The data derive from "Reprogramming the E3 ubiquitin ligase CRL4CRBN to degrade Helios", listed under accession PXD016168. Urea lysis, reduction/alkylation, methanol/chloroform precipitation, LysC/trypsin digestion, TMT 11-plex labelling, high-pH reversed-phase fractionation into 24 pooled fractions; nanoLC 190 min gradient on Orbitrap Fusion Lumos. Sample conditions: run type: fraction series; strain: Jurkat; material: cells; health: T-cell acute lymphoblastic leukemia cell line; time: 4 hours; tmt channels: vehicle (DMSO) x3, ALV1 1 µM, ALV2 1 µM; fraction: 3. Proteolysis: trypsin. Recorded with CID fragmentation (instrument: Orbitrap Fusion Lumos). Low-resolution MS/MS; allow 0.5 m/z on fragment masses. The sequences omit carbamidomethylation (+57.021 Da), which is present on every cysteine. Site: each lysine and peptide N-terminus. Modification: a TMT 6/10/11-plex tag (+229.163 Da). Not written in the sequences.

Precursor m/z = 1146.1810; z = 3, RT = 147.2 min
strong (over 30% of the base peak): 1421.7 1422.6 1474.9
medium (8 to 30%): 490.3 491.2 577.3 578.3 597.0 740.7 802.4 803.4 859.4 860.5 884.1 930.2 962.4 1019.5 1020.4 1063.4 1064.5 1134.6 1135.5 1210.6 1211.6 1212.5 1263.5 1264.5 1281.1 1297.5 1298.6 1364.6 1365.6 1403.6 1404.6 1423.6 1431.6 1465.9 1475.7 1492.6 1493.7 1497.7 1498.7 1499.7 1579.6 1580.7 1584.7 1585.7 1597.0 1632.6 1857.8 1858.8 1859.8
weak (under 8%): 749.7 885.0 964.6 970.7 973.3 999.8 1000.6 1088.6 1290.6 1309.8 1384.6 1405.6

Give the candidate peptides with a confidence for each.
MAQNCQTFSSLSCLSAGTEDCGPQSPFAR, 99%

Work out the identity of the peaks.
490.3 y4 | 577.3 y5 | 802.4 y7 | 859.4 y8 | 1019.5 y9 | 1134.6 y10 | 1263.5 y11 | 1364.6 y12 | 1421.7 y13 | 1492.6 y14 | 1579.6 y15 | 970.7 y18++ | 962.4 b6 | 1063.4 b7 | 1210.6 b8 | 1297.5 b9 | 1384.6 b10 | 1497.7 b11 | 1584.7 b12 | 1857.8 b14 | 973.3 b15++ | 1403.6 y13-H2O | 1404.6 y13-NH3 | 1475.7 y14-NH3 | 578.3 y5 isotope | 803.4 y7 isotope | 860.5 y8 isotope | 1135.5 y10 isotope | 1211.6 b8 isotope | 1365.6 y12 isotope | 1405.6 y13-NH3 isotope | 1498.7 b11 isotope | 1580.7 y15 isotope